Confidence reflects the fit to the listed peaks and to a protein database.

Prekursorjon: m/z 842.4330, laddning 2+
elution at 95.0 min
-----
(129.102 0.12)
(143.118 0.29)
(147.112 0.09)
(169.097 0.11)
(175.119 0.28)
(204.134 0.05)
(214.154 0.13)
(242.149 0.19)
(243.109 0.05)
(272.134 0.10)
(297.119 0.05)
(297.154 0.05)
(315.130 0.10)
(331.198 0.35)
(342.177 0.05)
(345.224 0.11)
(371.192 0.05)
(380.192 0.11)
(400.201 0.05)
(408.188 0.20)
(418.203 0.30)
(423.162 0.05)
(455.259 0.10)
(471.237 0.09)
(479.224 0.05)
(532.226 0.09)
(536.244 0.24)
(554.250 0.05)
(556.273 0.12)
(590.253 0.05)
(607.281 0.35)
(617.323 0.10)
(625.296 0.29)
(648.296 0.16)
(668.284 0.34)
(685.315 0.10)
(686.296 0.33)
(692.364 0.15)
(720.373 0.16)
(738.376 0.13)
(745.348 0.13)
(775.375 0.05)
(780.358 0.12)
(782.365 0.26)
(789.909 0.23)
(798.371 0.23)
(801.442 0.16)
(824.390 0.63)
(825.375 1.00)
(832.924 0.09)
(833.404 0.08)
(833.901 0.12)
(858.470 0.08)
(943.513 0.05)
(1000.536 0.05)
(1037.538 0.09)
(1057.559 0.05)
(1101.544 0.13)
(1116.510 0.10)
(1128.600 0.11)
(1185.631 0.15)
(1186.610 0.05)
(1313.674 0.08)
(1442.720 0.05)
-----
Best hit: [Carbamidomethyl]-IAENAGANGAVVAENVK
ID confidence: long shot
Other possibilities: none in contention
Matched peaks: 129.102 = y1-H2O; 143.118 = a1; 147.112 = y1; 214.154 = a2; 242.149 = b2; 371.192 = b3; 556.273 = b5; 780.358 = b8-H2O; 798.371 = b8; 1000.536 = y10; 1128.600 = y12; 1313.674 = y14; 1442.720 = y15

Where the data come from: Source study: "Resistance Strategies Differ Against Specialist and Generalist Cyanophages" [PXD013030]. Recorded for this sample: organism: Synechococcus; treatment: cyanophage infection. Proteins were digested with trypsin. The instrument in this experiment was Q Exactive; ions were fragmented by HCD.